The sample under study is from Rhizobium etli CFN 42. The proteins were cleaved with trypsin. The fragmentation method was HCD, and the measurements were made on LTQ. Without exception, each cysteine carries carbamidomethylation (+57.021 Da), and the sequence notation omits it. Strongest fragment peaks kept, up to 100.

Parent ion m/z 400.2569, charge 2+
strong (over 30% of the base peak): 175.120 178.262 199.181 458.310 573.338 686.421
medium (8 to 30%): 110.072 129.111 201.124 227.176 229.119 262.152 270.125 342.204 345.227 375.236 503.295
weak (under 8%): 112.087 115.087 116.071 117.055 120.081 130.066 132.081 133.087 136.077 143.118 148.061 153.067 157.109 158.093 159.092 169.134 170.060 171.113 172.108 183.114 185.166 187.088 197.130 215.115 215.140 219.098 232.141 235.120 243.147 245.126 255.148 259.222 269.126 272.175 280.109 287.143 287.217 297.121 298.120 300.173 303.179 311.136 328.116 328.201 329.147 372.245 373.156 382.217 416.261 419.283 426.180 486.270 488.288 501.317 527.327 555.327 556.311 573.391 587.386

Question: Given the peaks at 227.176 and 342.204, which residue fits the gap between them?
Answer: Peak-to-peak difference 115.028; matches aspartate (D), residue mass 115.027.

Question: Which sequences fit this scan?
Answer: ILDLIGR, 90% / LLDIIGR, 10%
Mass alone cannot separate the I and L versions.

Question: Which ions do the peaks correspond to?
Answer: 175.120 -> y1, 232.141 -> y2, 345.227 -> y3, 458.310 -> y4, 573.338 -> y5, 686.421 -> y6, 227.176 -> b2, 342.204 -> b3, 157.109 -> y1-H2O, 158.093 -> y1-NH3, 215.115 -> y2-NH3, 328.201 -> y3-NH3, 555.327 -> y5-H2O, 556.311 -> y5-NH3, 199.181 -> a2, 143.118 -> int. IG-CO, 171.113 -> int. IG, 201.124 -> int. LD-CO, 229.119 -> int. LD, 112.087 -> Imm-R-NH3

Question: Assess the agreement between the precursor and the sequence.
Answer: Referenced to the computed m/z of 400.2554, the error is +3.6 ppm.

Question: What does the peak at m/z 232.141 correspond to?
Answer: m/z 232.141 represents y2, namely the last 2 residues (GR), charge 1+.